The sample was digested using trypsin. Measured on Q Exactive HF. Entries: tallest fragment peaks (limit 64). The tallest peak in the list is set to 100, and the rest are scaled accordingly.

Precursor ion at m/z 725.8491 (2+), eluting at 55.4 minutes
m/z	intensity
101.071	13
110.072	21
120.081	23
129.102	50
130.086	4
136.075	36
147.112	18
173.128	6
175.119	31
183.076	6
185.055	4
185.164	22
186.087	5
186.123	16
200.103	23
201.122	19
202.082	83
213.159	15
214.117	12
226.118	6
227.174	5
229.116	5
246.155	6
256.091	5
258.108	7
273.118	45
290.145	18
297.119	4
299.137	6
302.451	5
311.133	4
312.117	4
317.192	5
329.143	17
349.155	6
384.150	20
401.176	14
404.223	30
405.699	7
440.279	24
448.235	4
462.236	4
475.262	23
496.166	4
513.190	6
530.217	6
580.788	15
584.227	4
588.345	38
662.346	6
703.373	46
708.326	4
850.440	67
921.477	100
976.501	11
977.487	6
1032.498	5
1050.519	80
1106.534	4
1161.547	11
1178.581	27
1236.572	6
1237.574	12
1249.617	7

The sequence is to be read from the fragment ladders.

The neutral mass is 1449.684 Da for the 2+ precursor at m/z 725.8491.

Reading from the C-terminal end, the y series starts at water plus a proton (19.018):
y1 175.119: +156.101 = R
y2 246.155: +71.036 = A
y3 317.192: +71.037 = A
y4 404.223: +87.031 = S
y5 475.262: +71.039 = A
y6 588.345: +113.083 = L/I
y7 703.373: +115.028 = D
y8 850.440: +147.067 = F
y9 921.477: +71.037 = A
y10 1050.519: +129.042 = E
y11 1178.581: +128.062 = Q
y12 1249.617: +71.036 = A
What is left from the last y ion to MH+: 201.07 = possibly N + S (order not shown)

b ions, from the N-terminus, starting at a proton (1.007):
b2 202.082: +201.075 = possibly N + S (order not shown)
b3 273.118: +71.036 = A
b4 401.176: +128.058 = Q
b5 530.217: +129.041 = E

These steps get as far as [201.075 Da]AQEAFDLASAAR, leaving the gaps open. L is written for L/I.

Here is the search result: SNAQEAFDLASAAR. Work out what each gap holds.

- SN: calculated 201.075, observed 201.075
The whole peptide comes to 1449.685 Da, against 1449.684 measured.

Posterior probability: 0.99
Assigned peaks:
y1 175.119
y2 246.155
y3 317.192
y4 404.223
y5 475.262
y6 588.345
y7 703.373
y8 850.440
y9 921.477
y10 1050.519
y11 1178.581
y12 1249.617
b2 202.082
b3 273.118
b4 401.176
b5 530.217
y10-18 1032.498
y11-17 1161.547
y11-18^2+ 580.788
b2-17 185.055
b3-17 256.091
b4-17 384.150
b5-17 513.190
b6-17 584.227
internal NA 186.087
internal AQ 200.103
internal DL-28 201.122
internal DL 229.116
internal QE 258.108
internal AQE-18 311.133
internal AQE 329.143
imm. Q 101.071
imm. F 120.081